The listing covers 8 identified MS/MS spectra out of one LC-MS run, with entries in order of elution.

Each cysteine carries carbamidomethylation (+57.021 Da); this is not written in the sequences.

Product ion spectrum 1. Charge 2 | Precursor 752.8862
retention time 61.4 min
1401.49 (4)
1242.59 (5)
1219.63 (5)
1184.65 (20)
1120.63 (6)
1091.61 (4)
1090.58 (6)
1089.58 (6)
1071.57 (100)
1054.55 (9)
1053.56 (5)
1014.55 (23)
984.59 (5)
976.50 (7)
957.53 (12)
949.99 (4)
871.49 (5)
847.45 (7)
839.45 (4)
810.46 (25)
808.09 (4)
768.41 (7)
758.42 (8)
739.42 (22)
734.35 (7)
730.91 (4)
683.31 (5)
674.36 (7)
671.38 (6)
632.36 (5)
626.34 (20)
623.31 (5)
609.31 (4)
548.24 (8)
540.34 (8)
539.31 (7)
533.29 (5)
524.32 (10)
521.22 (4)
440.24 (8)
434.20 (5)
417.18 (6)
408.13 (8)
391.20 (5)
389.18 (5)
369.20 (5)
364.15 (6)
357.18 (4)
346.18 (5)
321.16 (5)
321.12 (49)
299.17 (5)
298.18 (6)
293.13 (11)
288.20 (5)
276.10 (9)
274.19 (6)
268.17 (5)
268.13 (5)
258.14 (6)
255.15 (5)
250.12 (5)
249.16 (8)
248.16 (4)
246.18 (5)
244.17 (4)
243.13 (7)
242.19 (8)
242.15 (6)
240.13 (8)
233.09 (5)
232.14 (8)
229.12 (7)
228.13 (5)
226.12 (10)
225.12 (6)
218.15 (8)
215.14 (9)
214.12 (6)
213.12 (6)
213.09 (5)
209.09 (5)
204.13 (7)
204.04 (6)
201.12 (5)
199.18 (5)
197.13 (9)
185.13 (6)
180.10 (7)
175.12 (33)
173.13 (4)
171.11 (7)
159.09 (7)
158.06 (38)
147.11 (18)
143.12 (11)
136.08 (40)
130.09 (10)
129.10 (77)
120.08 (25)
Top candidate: [+43.0058]-NYLGGFALSVAHGR
Assignment confidence: 0.99
Calculated mass: 1503.7583 Da; Precursor mass error: -0.3 ppm; Species: Homo sapiens
Assignments:
immonium F	120.08
immonium Y	136.08
int(LG-CO)	143.12
b1	158.06
int(LG)	171.11
int(LS-CO)	173.13
y1	175.12
int(AL)	185.13
int(LS)	201.12
int(LGG)	228.13
y2	232.14
int(SVA-H2O)	240.13
int(SVA)	258.14
a2	293.13
b2	321.12
y3	369.20
int(YLGG)	391.20
b3-NH3	417.18
b3	434.20
y4	440.24
y5	539.31
b5	548.24
y6-NH3	609.31
y6	626.34
y13++	674.36
y7	739.42
y8	810.46
y9	957.53
y10	1014.55
y11-H2O	1053.56
y11-NH3	1054.55
y11	1071.57
y12	1184.65

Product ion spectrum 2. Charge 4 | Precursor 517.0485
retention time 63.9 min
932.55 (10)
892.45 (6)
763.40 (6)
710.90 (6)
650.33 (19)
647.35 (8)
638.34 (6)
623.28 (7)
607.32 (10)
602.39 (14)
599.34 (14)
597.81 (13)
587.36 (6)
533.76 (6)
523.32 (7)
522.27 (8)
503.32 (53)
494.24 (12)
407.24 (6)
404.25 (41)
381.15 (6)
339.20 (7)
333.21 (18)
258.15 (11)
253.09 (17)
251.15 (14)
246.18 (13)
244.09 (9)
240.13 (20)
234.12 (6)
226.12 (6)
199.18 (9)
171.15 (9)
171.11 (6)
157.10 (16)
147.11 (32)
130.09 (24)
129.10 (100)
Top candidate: [+43.0058]-LLHDQIEKLSDKVVASVK
Assignment confidence: 0.99
Calculated mass: 2064.1579 Da; Precursor mass error: +3.4 ppm; Species: Homo sapiens
Assignments:
a1	129.10
y1-NH3	130.09
y1	147.11
b1	157.10
int(VA)	171.11
int(EK-H2O)	240.13
int(DQ)	244.09
y2	246.18
int(LH)	251.15
int(HD)	253.09
int(EK)	258.15
y3	333.21
int(HDQ)	381.15
y4	404.25
b3	407.24
int(LHDQ)	494.24
y5	503.32
b4	522.27
y10++	523.32
y11++	587.36
y16+++	599.34
y6	602.39
b5	650.33
b6	763.40
b7	892.45
y9	932.55

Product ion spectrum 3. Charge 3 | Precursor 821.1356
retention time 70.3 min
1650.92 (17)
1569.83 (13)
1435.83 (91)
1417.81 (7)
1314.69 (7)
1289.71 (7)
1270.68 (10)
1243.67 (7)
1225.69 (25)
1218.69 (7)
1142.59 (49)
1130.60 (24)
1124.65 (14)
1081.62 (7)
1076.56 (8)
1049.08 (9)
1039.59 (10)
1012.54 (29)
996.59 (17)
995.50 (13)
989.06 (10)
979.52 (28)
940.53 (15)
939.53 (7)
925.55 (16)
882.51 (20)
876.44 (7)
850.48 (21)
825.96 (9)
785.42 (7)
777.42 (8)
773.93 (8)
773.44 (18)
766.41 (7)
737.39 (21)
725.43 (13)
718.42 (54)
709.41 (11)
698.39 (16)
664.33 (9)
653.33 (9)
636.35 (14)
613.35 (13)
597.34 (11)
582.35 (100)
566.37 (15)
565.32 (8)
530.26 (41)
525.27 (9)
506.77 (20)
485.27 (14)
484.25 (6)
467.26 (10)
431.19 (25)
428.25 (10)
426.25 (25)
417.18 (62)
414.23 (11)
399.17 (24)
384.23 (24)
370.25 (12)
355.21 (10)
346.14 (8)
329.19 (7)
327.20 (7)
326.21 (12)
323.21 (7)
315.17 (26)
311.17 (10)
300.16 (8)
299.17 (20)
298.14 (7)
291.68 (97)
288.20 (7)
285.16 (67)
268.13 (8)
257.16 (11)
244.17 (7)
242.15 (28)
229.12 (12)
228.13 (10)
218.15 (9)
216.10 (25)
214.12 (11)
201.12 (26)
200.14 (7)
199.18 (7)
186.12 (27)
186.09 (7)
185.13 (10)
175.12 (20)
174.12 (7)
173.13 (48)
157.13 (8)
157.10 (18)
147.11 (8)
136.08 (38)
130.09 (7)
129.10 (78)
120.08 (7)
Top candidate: [+43.0058]-LQVTNVLSQPLTQATVKLEHAK
Assignment confidence: 0.99
Calculated mass: 2460.3700 Da; Precursor mass error: +6.1 ppm; Species: Homo sapiens
Assignments:
a1	129.10
y1-NH3	130.09
y1	147.11
b1	157.10
y2-H2O	200.14
y2-NH3	201.12
y2	218.15
a2	257.16
b2-NH3	268.13
b2	285.16
y5++	299.17
int(VTN)	315.17
int(NVL)	327.20
y3	355.21
b3	384.23
int(VTNV)	414.23
int(TNVL)	428.25
b4-H2O	467.26
y4	484.25
b4	485.27
y5	597.34
y11++	613.35
b6	698.39
y13-H2O++	709.41
y13++	718.42
y6	725.43
y14-H2O++	773.44
y14-NH3++	773.93
y15++	825.96
y16++	882.51
y8	925.55
y18++	989.06
y9	996.59
y19++	1039.59
y10	1124.65
b11-H2O	1218.69
y11	1225.69
y13-H2O	1417.81
y13	1435.83
y15	1650.92

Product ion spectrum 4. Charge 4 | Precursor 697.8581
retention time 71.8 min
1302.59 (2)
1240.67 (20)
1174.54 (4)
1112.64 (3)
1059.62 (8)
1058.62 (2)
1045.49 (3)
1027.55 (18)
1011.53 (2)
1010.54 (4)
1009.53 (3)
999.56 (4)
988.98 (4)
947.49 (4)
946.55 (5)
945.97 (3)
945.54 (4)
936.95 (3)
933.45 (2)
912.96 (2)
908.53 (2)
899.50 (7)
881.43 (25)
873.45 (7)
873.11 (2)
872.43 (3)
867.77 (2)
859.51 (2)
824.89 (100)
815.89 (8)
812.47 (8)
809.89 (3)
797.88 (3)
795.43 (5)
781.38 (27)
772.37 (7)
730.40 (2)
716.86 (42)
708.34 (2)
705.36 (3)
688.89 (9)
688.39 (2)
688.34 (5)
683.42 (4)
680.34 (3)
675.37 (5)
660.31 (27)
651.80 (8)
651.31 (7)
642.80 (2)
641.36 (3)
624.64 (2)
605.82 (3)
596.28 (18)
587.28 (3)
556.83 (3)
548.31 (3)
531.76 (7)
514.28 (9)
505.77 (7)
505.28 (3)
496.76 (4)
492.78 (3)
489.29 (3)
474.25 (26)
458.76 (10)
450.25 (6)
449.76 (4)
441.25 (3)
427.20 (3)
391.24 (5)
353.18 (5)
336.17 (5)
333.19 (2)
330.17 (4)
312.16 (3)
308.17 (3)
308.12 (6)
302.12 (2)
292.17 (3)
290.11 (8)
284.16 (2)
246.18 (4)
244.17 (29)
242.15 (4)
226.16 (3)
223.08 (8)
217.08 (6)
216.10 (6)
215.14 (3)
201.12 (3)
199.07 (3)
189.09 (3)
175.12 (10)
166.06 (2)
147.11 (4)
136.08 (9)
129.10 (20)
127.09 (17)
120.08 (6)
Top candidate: [+43.0058]-KIRELESQISELQEDLESERASR
Assignment confidence: 0.99
Calculated mass: 2787.3999 Da; Precursor mass error: +1.2 ppm; Species: Homo sapiens
Assignments:
y1	175.12
int(ES-CO)	189.09
int(ES-H2O)	199.07
int(IS)	201.12
int(SQ)	216.10
int(ES)	217.08
int(QI)	242.15
int(LES-H2O)	312.16
int(LES)	330.17
y3	333.19
y6++	353.18
b7-H2O++	441.25
b7++	450.25
y8++	474.25
y4	489.29
b8-H2O++	505.28
b8-NH3++	505.77
b8++	514.28
y9++	531.76
y10-H2O++	587.28
y10++	596.28
b10-NH3++	605.82
y11-H2O++	651.31
y11-NH3++	651.80
y11++	660.31
b5	683.42
y6-NH3	688.34
y6	705.36
y12-NH3++	708.34
y12++	716.86
y13-H2O++	772.37
y13++	781.38
b6-NH3	795.43
b6	812.47
y14-H2O++	815.89
y14++	824.89
y15-H2O++	872.43
y22+++	873.11
y22+++ isotope	873.45
y15++	881.43
b7	899.50
b15-NH3++	912.96
y16-NH3++	936.95
y8	947.49
y17++	988.98
a8	999.56
b8-H2O	1009.53
b8-NH3	1010.54
b8	1027.55
y9-NH3	1045.49
y10-NH3	1174.54
y11-NH3	1302.59

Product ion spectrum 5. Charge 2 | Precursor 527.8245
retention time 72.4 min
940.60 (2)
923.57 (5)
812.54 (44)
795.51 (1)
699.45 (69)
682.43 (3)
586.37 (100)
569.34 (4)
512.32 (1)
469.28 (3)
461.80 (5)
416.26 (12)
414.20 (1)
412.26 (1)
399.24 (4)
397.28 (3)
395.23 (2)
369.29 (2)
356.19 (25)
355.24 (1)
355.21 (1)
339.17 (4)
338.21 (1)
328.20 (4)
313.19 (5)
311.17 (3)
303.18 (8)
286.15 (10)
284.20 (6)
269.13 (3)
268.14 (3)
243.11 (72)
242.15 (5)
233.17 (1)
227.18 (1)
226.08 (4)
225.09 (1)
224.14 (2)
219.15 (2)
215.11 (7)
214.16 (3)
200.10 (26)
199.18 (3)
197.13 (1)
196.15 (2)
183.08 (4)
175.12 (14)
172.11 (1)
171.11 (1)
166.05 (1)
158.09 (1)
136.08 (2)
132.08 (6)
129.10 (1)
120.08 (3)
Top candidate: [+43.0058]-AQLLGLIQR
Assignment confidence: 0.99
Calculated mass: 1053.6295 Da; Precursor mass error: +4.7 ppm; Species: Homo sapiens
Assignments:
y1-NH3	158.09
int(LG)	171.11
y1	175.12
int(LL-CO)	199.18
int(QL-CO)	214.16
a2	215.11
b2-NH3	226.08
int(LL)	227.18
int(QL)	242.15
b2	243.11
int(LLG)	284.20
y2-NH3	286.15
y2	303.18
a3	328.20
b3-NH3	339.17
int(QLL)	355.24
b3	356.19
int(LLGL)	397.28
y3-NH3	399.24
int(QLLG)	412.26
y3	416.26
b4	469.28
y4-NH3	512.32
y5-NH3	569.34
y5	586.37
y6-NH3	682.43
y6	699.45
y7-NH3	795.51
y7	812.54
y8-NH3	923.57
y8	940.60

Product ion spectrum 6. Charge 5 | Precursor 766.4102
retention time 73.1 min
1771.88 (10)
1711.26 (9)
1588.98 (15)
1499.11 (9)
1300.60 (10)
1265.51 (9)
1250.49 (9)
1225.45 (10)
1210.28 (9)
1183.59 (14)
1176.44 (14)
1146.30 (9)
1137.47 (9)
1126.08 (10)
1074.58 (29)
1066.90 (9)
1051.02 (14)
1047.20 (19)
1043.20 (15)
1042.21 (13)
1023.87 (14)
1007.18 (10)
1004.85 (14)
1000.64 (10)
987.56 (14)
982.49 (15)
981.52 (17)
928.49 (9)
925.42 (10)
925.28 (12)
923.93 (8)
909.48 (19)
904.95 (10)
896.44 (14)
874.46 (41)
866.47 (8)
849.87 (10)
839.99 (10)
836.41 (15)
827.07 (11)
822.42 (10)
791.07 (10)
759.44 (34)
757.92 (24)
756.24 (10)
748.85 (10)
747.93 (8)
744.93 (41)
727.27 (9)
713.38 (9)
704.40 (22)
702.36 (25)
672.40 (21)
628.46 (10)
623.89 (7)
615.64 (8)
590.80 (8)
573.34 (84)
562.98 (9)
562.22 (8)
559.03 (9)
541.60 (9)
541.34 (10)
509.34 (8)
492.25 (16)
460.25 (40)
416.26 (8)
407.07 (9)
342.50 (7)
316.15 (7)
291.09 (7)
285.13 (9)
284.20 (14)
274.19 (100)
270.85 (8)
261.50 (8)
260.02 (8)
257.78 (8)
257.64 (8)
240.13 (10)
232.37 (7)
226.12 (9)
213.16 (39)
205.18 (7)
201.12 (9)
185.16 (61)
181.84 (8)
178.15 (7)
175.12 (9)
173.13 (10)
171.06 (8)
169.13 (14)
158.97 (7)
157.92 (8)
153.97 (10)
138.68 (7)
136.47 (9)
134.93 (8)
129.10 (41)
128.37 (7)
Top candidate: VIAEKYPQLTGFHSDLHFLDKAGSVSLDSVLADVR
Assignment confidence: 0.90
Calculated mass: 3826.9894 Da; Precursor mass error: +6.6 ppm; Species: Homo sapiens
Assignments:
y1	175.12
a2	185.16
b2	213.16
y2	274.19
b3	284.20
int(SDL)	316.15
y4	460.25
int(AEKY)	492.25
b5	541.34
y5	573.34
y6	672.40
b6	704.40
y7	759.44
y8	874.46
y9	987.56
b28+++	1023.87
y29+++	1042.21
y10	1074.58

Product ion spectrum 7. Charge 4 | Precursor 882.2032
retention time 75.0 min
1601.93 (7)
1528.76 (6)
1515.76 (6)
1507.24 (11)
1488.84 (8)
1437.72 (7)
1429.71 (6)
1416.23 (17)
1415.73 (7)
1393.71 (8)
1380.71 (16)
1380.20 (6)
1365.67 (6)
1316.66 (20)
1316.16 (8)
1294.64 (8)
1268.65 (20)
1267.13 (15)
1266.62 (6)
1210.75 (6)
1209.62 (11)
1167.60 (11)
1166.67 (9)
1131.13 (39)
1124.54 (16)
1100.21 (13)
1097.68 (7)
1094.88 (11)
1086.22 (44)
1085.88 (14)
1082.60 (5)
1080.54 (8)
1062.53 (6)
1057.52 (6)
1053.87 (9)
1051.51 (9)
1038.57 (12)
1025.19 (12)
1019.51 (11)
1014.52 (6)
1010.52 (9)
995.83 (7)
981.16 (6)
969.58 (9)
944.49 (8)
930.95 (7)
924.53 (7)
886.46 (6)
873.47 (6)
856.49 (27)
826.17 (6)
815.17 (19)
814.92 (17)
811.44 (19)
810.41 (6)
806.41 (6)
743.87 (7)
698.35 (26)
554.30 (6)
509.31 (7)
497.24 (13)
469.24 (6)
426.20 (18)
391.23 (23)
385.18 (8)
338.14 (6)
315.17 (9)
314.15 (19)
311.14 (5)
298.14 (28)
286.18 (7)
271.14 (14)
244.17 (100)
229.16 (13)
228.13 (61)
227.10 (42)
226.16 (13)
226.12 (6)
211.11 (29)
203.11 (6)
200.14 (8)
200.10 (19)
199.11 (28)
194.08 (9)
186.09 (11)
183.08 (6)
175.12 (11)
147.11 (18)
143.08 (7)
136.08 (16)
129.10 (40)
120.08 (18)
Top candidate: [+43.0058]-VQPEAQAKVDVFREDLCTKTENLLGSYFPK
Assignment confidence: 0.99
Calculated mass: 3524.7610 Da; Precursor mass error: +6.4 ppm; Species: Homo sapiens
Assignments:
immonium F	120.08
y1-H2O	129.10
immonium Y	136.08
b1	143.08
y1	147.11
y2-H2O	226.16
y2	244.17
b2	271.14
int(PEA)	298.14
y3	391.23
int(QPEA)	426.20
a4	469.24
b4	497.24
y4	554.30
y6	698.35
y20+++	806.41
y7	811.44
y8	924.53
y26+++	1010.52
y9	1038.57
y28+++	1085.88
y28+++ isotope	1086.22
b28+++	1094.88
y10	1167.60
y21++	1266.62
y21++ isotope	1267.13
y11	1268.65
y22++	1316.16
y22++ isotope	1316.66
y23++	1380.20
y23++ isotope	1380.71
y24++	1415.73
y24++ isotope	1416.23

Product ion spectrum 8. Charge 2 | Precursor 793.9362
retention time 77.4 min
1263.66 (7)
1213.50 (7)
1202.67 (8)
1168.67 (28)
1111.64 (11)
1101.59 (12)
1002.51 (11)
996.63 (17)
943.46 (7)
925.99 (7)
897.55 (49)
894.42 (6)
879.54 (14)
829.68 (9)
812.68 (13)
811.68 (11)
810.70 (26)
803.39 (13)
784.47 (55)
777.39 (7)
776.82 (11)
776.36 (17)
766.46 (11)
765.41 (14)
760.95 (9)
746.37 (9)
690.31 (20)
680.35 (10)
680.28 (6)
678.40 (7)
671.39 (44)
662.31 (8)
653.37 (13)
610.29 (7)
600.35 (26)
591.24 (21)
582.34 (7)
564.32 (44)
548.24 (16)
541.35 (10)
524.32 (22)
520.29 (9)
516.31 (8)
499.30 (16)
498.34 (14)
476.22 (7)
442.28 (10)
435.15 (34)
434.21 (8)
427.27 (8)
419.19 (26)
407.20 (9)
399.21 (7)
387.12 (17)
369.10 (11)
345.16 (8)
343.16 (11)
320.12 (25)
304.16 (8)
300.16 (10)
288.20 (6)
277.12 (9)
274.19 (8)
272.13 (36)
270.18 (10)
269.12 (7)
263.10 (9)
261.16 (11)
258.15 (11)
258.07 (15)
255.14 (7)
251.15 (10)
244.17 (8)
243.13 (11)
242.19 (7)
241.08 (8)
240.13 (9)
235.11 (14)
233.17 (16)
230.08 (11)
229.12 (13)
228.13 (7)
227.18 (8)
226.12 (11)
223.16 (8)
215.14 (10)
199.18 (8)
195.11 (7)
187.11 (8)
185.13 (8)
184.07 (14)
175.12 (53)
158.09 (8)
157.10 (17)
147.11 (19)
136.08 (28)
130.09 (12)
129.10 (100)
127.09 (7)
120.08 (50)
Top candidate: [+43.0058]-LDFGDVLLATGGPLR
Assignment confidence: 0.99
Calculated mass: 1585.8464 Da; Precursor mass error: +7.2 ppm; Species: Homo sapiens
Assignments:
immonium F	120.08
a1	129.10
b1	157.10
y1-NH3	158.09
y1	175.12
int(LA)	185.13
int(LL-CO)	199.18
int(LL)	227.18
int(DF-CO)	235.11
int(DF)	263.10
b2	272.13
y2	288.20
int(DFG)	320.12
b3	419.19
int(DFGD)	435.15
y4	442.28
b4	476.22
y5	499.30
y6-H2O	582.34
b5	591.24
y6	600.35
y7-H2O	653.37
a6	662.31
y7	671.39
b6	690.31
y8-H2O	766.46
y8	784.47
b7	803.39
y9-H2O	879.54
y9	897.55
y10	996.63
y11	1111.64
y12	1168.67

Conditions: Sample source (organism): Homo sapiens. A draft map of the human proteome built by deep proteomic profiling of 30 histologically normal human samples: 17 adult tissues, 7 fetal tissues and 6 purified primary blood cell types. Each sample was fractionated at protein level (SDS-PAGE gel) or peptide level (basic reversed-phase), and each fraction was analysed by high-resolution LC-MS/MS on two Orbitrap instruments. Experimental condition: clinical group: histologically normal; time: adult; material: natural killer cells; extract: basic reversed-phase peptide fractionation; method: basic reversed-phase fractionation, LTQ Orbitrap Elite; fraction: 28. Enzymatic digestion was performed using trypsin. How were the ions fragmented? By HCD.